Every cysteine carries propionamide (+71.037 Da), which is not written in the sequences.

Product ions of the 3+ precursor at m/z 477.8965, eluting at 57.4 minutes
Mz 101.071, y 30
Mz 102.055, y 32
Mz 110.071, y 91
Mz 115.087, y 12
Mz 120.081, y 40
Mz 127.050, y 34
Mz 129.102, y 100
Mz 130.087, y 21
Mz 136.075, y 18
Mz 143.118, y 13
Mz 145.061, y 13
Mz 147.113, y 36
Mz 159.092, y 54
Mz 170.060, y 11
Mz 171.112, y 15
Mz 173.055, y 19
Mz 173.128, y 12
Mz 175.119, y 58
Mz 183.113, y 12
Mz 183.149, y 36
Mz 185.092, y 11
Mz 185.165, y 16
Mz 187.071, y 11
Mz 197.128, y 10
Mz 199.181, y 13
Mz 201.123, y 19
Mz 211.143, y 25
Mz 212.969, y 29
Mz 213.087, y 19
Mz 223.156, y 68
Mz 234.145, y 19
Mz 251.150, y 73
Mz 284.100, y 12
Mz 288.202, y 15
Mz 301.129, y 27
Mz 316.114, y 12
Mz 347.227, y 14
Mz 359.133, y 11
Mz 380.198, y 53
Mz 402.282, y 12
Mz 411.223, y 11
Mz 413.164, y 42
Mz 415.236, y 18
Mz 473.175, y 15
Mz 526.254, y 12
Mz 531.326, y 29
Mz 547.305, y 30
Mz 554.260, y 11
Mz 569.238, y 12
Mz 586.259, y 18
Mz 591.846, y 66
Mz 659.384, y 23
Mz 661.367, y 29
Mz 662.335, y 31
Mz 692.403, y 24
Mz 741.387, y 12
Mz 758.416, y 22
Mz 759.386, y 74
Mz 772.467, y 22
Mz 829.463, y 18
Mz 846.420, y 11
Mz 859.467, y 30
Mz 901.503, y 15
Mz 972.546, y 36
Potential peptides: {"GDWNLSPDAEISK": 0.99}
Modified residues: none | Theoretical neutral mass: 1430.6678 Da | Share of listed intensity explained: 36% | Bonds covered: 10 of 12 | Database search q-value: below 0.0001 | From protein: D-aspartate oxidase (DDO, P31228) | Protein's organism: Bos taurus | Precursor neutral mass: 1430.668 Da
Explained peaks:
Mz 101.071, y 30, annotation unassigned
Mz 102.055, y 32, annotation imm(E)
Mz 110.071, y 91, annotation unassigned
Mz 115.087, y 12, annotation unassigned
Mz 120.081, y 40, annotation unassigned
Mz 127.050, y 34, annotation unassigned
Mz 129.102, y 100, annotation y1-H2O
Mz 130.087, y 21, annotation y1-NH3
Mz 136.075, y 18, annotation unassigned
Mz 143.118, y 13, annotation unassigned
Mz 145.061, y 13, annotation a2
Mz 147.113, y 36, annotation y1
Mz 159.092, y 54, annotation imm(W)
Mz 170.060, y 11, annotation unassigned
Mz 171.112, y 15, annotation unassigned
Mz 173.055, y 19, annotation b2
Mz 173.128, y 12, annotation unassigned
Mz 175.119, y 58, annotation unassigned
Mz 183.113, y 12, annotation unassigned
Mz 183.149, y 36, annotation unassigned
Mz 185.092, y 11, annotation unassigned
Mz 185.165, y 16, annotation unassigned
Mz 187.071, y 11, annotation unassigned
Mz 197.128, y 10, annotation unassigned
Mz 199.181, y 13, annotation unassigned
Mz 201.123, y 19, annotation unassigned
Mz 211.143, y 25, annotation unassigned
Mz 212.969, y 29, annotation unassigned
Mz 213.087, y 19, annotation unassigned
Mz 223.156, y 68, annotation unassigned
Mz 234.145, y 19, annotation y2
Mz 251.150, y 73, annotation unassigned
Mz 284.100, y 12, annotation unassigned
Mz 288.202, y 15, annotation unassigned
Mz 301.129, y 27, annotation unassigned
Mz 316.114, y 12, annotation internal DAE
Mz 347.227, y 14, annotation y3
Mz 359.133, y 11, annotation b3
Mz 380.198, y 53, annotation y7^2
Mz 402.282, y 12, annotation unassigned
Mz 411.223, y 11, annotation unassigned
Mz 413.164, y 42, annotation internal PDAE
Mz 415.236, y 18, annotation unassigned
Mz 473.175, y 15, annotation b4
Mz 526.254, y 12, annotation unassigned
Mz 531.326, y 29, annotation unassigned
Mz 547.305, y 30, annotation y5
Mz 554.260, y 11, annotation unassigned
Mz 569.238, y 12, annotation b5-NH3
Mz 586.259, y 18, annotation b5
Mz 591.846, y 66, annotation unassigned
Mz 659.384, y 23, annotation unassigned
Mz 661.367, y 29, annotation unassigned
Mz 662.335, y 31, annotation y6
Mz 692.403, y 24, annotation unassigned
Mz 741.387, y 12, annotation y7-H2O
Mz 758.416, y 22, annotation unassigned
Mz 759.386, y 74, annotation y7
Mz 772.467, y 22, annotation unassigned
Mz 829.463, y 18, annotation unassigned
Mz 846.420, y 11, annotation y8
Mz 859.467, y 30, annotation unassigned
Mz 901.503, y 15, annotation unassigned
Mz 972.546, y 36, annotation unassigned
Probably co-isolated: HLPLAELQEVKR, 3+, precursor 478.28. Ions: y1 175.119, b2 251.150, y3 402.282, y4 531.326, y5 659.384, b6 661.367, y6 772.467, y7 901.503, y8 972.546

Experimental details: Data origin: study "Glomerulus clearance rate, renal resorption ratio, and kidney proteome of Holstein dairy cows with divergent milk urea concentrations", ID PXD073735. Species sampled: Bos taurus. Sample details: strain: German Holstein; material: kidney cortex and medulla; medium: total mixed ration, 15% crude protein. Proteolysis was carried out with trypsin. The experiment used Q Exactive HF as its mass spectrometer.